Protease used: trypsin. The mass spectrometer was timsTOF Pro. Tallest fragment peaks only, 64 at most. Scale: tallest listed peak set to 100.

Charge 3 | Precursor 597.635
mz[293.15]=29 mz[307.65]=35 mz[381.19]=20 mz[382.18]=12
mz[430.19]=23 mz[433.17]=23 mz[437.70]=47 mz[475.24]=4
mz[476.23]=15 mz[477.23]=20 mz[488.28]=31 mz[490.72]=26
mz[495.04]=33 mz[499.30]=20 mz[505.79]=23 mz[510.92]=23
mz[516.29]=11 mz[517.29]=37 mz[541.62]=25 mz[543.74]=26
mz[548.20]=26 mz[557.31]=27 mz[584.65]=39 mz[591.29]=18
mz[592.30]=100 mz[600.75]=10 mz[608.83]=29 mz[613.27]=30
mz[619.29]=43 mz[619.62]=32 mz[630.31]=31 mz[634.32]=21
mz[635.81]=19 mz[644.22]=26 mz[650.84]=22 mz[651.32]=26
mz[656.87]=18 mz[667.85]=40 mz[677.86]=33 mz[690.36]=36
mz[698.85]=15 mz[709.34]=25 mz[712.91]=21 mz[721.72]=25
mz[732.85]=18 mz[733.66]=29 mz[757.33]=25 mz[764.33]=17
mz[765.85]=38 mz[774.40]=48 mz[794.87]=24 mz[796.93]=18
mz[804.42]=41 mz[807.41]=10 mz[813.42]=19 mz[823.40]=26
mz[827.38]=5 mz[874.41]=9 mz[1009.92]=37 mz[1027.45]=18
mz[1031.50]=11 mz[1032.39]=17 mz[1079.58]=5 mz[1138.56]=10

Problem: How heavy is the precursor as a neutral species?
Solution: A neutral mass of 1789.883 Da follows from (m/z − 1.00728) × 3.

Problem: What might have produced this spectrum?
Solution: GRFDHFNINVTDLDK
How sure: 0.99

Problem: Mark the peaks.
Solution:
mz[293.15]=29 [?] mz[307.65]=35 [?] mz[381.19]=20 [?] mz[382.18]=12 [?]
mz[430.19]=23 [?] mz[433.17]=23 [?] mz[437.70]=47 [b7++] mz[475.24]=4 [?]
mz[476.23]=15 [b4] mz[477.23]=20 [?] mz[488.28]=31 [?] mz[490.72]=26 [?]
mz[495.04]=33 [?] mz[499.30]=20 [?] mz[505.79]=23 [?] mz[510.92]=23 [?]
mz[516.29]=11 [?] mz[517.29]=37 [?] mz[541.62]=25 [?] mz[543.74]=26 [?]
mz[548.20]=26 [?] mz[557.31]=27 [?] mz[584.65]=39 [?] mz[591.29]=18 [y5]
mz[592.30]=100 [b10-NH3++] mz[600.75]=10 [?] mz[608.83]=29 [?] mz[613.27]=30 [b5]
mz[619.29]=43 [?] mz[619.62]=32 [?] mz[630.31]=31 [?] mz[634.32]=21 [?]
mz[635.81]=19 [?] mz[644.22]=26 [?] mz[650.84]=22 [?] mz[651.32]=26 [b11++]
mz[656.87]=18 [?] mz[667.85]=40 [?] mz[677.86]=33 [?] mz[690.36]=36 [y6]
mz[698.85]=15 [?] mz[709.34]=25 [?] mz[712.91]=21 [?] mz[721.72]=25 [?]
mz[732.85]=18 [?] mz[733.66]=29 [?] mz[757.33]=25 [?] mz[764.33]=17 [?]
mz[765.85]=38 [?] mz[774.40]=48 [?] mz[794.87]=24 [?] mz[796.93]=18 [?]
mz[804.42]=41 [y7] mz[807.41]=10 [?] mz[813.42]=19 [?] mz[823.40]=26 [?]
mz[827.38]=5 [?] mz[874.41]=9 [b7] mz[1009.92]=37 [?] mz[1027.45]=18 [?]
mz[1031.50]=11 [?] mz[1032.39]=17 [?] mz[1079.58]=5 [?] mz[1138.56]=10 [?]